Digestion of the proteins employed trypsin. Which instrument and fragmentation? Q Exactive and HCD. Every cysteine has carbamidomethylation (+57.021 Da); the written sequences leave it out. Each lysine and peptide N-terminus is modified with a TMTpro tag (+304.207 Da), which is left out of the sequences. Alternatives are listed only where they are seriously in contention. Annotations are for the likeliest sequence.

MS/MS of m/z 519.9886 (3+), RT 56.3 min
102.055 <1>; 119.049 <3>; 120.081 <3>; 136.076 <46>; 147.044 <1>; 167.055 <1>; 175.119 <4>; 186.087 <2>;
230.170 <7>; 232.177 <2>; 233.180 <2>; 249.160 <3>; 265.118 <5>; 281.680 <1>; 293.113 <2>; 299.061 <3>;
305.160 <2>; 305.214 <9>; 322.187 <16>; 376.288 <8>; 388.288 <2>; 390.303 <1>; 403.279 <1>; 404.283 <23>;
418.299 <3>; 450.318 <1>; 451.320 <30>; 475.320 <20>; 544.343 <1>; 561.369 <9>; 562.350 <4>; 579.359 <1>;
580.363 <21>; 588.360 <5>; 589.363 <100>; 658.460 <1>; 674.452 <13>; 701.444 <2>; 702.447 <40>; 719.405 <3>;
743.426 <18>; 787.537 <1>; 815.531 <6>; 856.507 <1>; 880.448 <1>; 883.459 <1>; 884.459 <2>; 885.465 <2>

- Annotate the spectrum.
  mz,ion
451.320,y1+
580.363,y2+
743.426,y3+
856.507,y4+
404.283,b1+
475.320,b2+
589.363,b3+
702.447,b4+
815.531,b5+
562.350,y2-H2O+
281.680,y2-H2O++
376.288,a1+
561.369,a3+
674.452,a4+
787.537,a5+
186.087,int AN
265.118,int YE-CO
293.113,int YE
102.055,immonium E
136.076,immonium Y
305.214,intact tag

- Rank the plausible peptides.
  VANLLYEK
Confidence: confident

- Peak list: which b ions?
  b1, b2, b3, b4 and b5.

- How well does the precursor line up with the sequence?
  Taking 519.9881 as the calculated m/z, the error equals +1.1 ppm.

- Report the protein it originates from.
  Proteasome subunit beta type-3 (PSMB3, P49720), residues 91 to 98.

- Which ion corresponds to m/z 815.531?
  mz=815.531; ion=b5+; description=the first 5 residues (VANLL), charge 1+